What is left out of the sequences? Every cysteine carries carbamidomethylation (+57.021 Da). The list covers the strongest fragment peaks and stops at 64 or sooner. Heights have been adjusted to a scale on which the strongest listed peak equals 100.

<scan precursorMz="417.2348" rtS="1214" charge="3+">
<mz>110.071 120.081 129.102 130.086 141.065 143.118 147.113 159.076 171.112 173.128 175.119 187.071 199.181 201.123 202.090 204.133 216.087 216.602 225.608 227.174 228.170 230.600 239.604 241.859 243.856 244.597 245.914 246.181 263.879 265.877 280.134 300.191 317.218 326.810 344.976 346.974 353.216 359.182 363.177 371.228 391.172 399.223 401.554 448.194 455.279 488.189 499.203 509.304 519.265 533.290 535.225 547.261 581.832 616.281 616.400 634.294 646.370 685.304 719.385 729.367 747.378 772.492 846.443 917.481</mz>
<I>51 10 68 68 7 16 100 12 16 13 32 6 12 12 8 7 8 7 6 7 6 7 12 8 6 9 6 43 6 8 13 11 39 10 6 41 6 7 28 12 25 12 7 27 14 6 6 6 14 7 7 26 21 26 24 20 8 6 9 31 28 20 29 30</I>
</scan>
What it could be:
1. SQ(-17.03)AAHGVSIVAVK 0.65
Measured neutral mass: 1248.683 Da
Peaks accounted for: H immonium (110.07) | y1-H2O (129.10) | y1-NH3 (130.09) | int. VA-CO (143.12) | y1 (147.11) | int. VA (171.11) | int. SI-CO (173.13) | int. SI (201.12) | y2-H2O (228.17) | b5-H2O^2+ (230.60) | b5^2+ (239.60) | y2 (246.18) | y3-NH3 (300.19) | y3 (317.22) | int. SIVA (371.23) | int. Q(-17.03)AAH (391.17) | y9^2+ (455.28) | b6 (535.23) | y12^2+ (581.83) | b7-H2O (616.28) | y6 (616.40) | b7 (634.29) | y8 (772.49)

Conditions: Cleavage enzyme: trypsin. The peptide ions were fragmented by HCD; the mass spectrometer was Q Exactive.